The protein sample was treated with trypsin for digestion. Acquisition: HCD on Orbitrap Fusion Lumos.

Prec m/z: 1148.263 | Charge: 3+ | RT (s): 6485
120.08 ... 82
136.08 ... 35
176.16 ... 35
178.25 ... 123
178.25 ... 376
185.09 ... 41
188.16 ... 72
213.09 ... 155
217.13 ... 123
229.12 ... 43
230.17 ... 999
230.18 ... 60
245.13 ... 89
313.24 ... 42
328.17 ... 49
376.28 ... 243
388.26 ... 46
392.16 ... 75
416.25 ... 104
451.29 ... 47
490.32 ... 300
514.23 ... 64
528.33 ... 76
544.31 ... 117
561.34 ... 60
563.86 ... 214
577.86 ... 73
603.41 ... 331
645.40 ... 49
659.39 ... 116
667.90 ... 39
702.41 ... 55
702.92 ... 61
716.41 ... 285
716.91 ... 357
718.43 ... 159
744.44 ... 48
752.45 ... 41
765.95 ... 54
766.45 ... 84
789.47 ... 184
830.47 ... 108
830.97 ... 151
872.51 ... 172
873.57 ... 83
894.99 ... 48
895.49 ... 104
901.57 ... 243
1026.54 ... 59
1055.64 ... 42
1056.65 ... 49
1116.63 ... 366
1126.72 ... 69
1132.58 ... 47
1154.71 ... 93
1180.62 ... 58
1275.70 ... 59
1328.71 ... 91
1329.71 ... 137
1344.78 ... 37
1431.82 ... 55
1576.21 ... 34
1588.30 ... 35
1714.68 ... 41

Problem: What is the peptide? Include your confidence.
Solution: (+229.16)-WQK(+229.16)PGVYNVEEFDPDPFM(+15.99)ADLNK(+229.16), probability 0.99

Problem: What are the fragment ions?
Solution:
120.08: imm. F
136.08: imm. Y
230.17: whole tag
376.28: y1
388.26: a1
392.16: internal-PFM(+15.99)
416.25: b1
451.29: b3²⁺
490.32: y2
528.33: b5²⁺
544.31: b2
577.86: b6²⁺
603.41: y3
659.39: b7²⁺
716.41: b8²⁺
716.91: b8²⁺ isotope
718.43: y4
765.95: b9²⁺
766.45: b9²⁺ isotope
789.47: y5
830.47: b10²⁺
830.97: b10²⁺ isotope
872.51: y6-CH4SO
873.57: a3
894.99: b11²⁺
901.57: b3
1055.64: b5
1056.65: b5 isotope
1116.63: y8-CH4SO
1126.72: a6
1154.71: b6
1180.62: y8
1328.71: y10-CH4SO
1329.71: y10-CH4SO isotope
1431.82: b8

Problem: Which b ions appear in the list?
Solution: b1, b2, b3, b5, b6, b7, b8, b9, b10 and b11.

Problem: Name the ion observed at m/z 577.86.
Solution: The ion observed at m/z 577.86 is b6²⁺. It represents the first 6 residues (WQKPGV), charge 2+.